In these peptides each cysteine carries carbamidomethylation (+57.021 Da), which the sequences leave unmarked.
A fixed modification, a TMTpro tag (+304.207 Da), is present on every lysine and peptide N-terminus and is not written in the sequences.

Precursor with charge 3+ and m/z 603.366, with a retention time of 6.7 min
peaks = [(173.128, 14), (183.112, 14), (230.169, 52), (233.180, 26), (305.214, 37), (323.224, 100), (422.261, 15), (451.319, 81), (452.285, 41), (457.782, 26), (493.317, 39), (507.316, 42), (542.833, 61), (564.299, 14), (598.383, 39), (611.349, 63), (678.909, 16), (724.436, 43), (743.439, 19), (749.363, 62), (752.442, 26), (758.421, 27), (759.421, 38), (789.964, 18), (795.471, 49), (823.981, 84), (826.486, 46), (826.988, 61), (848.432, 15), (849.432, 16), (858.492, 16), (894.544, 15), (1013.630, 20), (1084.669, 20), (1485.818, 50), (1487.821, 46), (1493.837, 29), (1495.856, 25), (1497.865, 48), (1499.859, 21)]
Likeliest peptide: KEFAICK (confidence 98%)
Formula: C64[13C]21H141N13[15N]6O20S; Explained intensity: 28%; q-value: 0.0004; Protein: Isoform 2 of Reticulocalbin-2 (RCN2, Q14257-2); Taxon: Homo sapiens; Precursor neutral mass: 1807.076 Da
Fragment ions: cleaved tag at 305.214, y1+ at 451.319, b3++ at 507.316, b4++ at 542.833, y2+ at 611.349, y3+ at 724.436, y4+ at 795.471, b3+ at 1013.630, b4+ at 1084.669

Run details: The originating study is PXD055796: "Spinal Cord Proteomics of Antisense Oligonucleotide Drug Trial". The sample material stems from Homo sapiens. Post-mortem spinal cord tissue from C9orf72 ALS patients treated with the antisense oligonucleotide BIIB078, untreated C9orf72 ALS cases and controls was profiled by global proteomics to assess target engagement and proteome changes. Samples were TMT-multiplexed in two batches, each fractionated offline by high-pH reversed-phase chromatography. The sample: run type: fraction series; material: spinal cord tissue; extract: high-pH reversed-phase peptide fraction; fraction: 62. The proteins underwent trypsin digestion. Spectra were recorded on Orbitrap Astral using HCD fragmentation.